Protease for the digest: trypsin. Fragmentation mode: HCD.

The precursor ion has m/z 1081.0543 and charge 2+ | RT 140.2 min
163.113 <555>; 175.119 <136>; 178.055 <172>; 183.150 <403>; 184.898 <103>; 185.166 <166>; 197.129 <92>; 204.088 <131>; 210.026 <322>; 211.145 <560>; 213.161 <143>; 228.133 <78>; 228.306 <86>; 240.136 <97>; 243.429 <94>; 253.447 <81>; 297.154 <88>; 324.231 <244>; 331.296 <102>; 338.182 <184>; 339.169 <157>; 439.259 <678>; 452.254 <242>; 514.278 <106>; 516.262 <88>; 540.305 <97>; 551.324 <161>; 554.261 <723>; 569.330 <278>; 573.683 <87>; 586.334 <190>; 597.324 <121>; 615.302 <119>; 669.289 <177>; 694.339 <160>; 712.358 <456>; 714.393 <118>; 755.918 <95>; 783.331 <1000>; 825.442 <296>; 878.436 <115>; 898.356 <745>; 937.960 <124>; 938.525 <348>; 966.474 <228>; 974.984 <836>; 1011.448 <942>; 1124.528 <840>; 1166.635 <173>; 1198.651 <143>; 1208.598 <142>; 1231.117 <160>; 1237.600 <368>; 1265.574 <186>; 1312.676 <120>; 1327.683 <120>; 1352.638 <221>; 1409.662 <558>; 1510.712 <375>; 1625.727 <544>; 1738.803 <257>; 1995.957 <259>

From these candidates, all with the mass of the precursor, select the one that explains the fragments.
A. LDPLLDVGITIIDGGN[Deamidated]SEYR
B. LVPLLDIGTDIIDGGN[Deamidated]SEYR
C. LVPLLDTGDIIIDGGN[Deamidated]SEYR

Option C: LVPLLDTGDIIIDGGN[Deamidated]SEYR. The b and y ion matches total 9 for A, 13 for B and 16 for C.

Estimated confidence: very strong
Peaks accounted for:
y1: 175.119
PL-CO internal: 183.150
a2: 185.166
VP internal: 197.129
PL internal: 211.145
b2: 213.161
PLL internal: 324.231
y2: 338.182
PLLD internal: 439.259
PLLDT internal: 540.305
y4: 554.261
PLLDTG internal: 597.324
y5: 669.289
y7: 783.331
y8: 898.356
y18-NH3²⁺: 966.474
y18²⁺: 974.984
y9: 1011.448
y10: 1124.528
y11: 1237.600
y12: 1352.638
y13: 1409.662
y14: 1510.712
y15: 1625.727
y16: 1738.803